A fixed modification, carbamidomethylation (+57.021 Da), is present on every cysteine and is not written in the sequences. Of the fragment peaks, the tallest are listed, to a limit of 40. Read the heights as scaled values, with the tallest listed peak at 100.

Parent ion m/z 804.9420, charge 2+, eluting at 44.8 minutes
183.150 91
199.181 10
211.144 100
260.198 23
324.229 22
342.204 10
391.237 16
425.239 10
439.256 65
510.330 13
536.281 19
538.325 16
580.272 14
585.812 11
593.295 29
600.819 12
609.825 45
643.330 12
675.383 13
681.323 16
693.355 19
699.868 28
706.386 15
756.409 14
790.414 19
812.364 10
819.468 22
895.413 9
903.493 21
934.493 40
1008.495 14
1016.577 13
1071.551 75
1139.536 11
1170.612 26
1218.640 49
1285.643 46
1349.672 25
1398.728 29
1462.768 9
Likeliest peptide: PLIDVHDLISDMIK
Confidence in the match: 0.99
Theoretical neutral mass: 1607.8593 Da
Error: +6.3 ppm
Explained intensity: 89%
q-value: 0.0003
Observed mass: 1607.869 Da
Peptide ends: one end was not made by the enzyme
Peaks accounted for:
a(2): 183.150
b(2): 211.144
y(2): 260.198
b(3): 324.229
int. LID: 342.204
y(3): 391.237
b(4): 439.256
a(5): 510.330
y(9) 2+: 536.281
b(5): 538.325
y(10) 2+: 585.812
y(5): 593.295
b(11)-H2O 2+: 600.819
b(11) 2+: 609.825
y(11) 2+: 643.330
b(6): 675.383
y(12) 2+: 699.868
y(6): 706.386
y(13) 2+: 756.409
b(7): 790.414
y(7): 819.468
b(8): 903.493
y(8): 934.493
b(9): 1016.577
y(9): 1071.551
y(10): 1170.612
b(11): 1218.640
y(11): 1285.643
b(12): 1349.672
y(12): 1398.728
b(13): 1462.768

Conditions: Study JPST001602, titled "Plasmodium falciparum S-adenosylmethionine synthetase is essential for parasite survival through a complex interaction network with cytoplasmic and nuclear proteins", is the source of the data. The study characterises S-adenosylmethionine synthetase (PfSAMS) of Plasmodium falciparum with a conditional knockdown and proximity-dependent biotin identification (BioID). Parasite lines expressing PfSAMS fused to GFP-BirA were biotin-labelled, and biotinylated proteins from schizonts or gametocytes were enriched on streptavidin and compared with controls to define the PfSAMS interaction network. Conditions of this sample: organism: Plasmodium falciparum; strain: NF54; extract: streptavidin pull-down of biotinylated proteins; method: nanoLC-MS/MS Orbitrap Exploris 480 DDA positive mode. The enzyme used for digestion was trypsin. Fragmentation | HCD.